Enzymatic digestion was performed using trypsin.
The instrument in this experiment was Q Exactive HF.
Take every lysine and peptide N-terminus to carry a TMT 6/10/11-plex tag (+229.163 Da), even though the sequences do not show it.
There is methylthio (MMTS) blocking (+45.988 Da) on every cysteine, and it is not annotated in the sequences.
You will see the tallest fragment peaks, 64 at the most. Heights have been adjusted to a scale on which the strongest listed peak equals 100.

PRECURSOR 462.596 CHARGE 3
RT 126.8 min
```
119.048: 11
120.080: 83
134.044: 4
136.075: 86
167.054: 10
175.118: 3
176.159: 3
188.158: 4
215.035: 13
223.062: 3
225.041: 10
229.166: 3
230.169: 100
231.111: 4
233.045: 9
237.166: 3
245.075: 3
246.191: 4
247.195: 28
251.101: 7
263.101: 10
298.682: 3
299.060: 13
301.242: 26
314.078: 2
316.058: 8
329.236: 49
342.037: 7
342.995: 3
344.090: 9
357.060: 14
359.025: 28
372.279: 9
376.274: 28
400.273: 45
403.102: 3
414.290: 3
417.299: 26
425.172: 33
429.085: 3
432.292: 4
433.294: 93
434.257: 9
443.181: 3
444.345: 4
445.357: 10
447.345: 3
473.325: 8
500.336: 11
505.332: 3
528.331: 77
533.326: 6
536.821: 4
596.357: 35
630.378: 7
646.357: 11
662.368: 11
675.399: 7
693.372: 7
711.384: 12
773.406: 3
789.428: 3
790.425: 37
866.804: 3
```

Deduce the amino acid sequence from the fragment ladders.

The neutral mass is 1384.766 Da for the 3+ precursor at m/z 462.596.

y series (read from the C-terminus; start 19.018, water plus a proton):
y1 376.274: +357.256 = K(+229.16)
y2 433.294: +57.020 = G
y3 596.357: +163.063 = Y
y4 711.384: +115.027 = D
Final y -> MH+: 674.39 = an unassigned stretch

b series, N-terminal end first, starting from the mass of a proton (1.007):
b1 329.236: +328.229 = V with the terminal +229.16
b2 400.273: +71.037 = A
b3 528.331: +128.058 = Q
b4 675.399: +147.068 = F
b5 790.425: +115.026 = D
Interval from the last b ion to the full peptide (MH+ less H2O): 577.34 = an unassigned stretch

The matched sequence, VAQFDYGK, has a theoretical mass of 1384.776 Da.

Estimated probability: 0.99
Marked peaks:
y1	376.27
y2	433.29
y3	596.36
y3^2	298.68
y4	711.38
b1	329.24
b2	400.27
b3	528.33
b4	675.40
b5	790.43
y4-H2O	693.37
b5-NH3	773.41
a1	301.24
a2	372.28
a3	500.34
int FD	263.10
immonium F	120.08
immonium Y	136.08
cleaved tag	230.17